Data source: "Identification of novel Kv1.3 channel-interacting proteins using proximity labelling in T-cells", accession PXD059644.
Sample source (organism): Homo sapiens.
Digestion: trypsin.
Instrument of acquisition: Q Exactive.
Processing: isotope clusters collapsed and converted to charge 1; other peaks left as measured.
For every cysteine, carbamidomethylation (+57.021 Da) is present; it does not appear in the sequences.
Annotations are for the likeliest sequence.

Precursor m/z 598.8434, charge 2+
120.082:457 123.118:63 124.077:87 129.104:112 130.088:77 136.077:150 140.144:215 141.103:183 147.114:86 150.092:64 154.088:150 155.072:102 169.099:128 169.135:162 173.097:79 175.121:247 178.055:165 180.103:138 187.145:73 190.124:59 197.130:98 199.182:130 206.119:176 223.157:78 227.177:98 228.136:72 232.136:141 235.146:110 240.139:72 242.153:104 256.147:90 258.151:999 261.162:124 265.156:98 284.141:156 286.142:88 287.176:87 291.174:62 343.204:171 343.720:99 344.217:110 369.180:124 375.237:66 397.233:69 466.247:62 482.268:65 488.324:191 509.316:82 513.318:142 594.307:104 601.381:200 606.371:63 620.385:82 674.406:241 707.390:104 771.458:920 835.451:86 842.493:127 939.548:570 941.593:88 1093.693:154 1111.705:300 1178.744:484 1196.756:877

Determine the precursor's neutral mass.
Take the m/z, subtract 1.00728, multiply what remains by 2, and you get 1195.672 Da.

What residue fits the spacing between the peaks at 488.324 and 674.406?
A difference of 186.082 is observed; it matches tryptophan (W), residue mass 186.079.

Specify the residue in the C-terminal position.
Arginine, symbol R.

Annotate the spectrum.
y1+ (175.121), y3+ (375.237), y4+ (488.324), y5+ (674.406), y6+ (771.458), y7+ (842.493), y8+ (939.548), b3+ (258.151), b3-H2O+ (240.139)

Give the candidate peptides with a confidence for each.
- SGLPAPWISLR (99%)

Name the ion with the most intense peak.
The signal at m/z 258.151 is annotated b3+: the first 3 residues (SGL), charge 1+.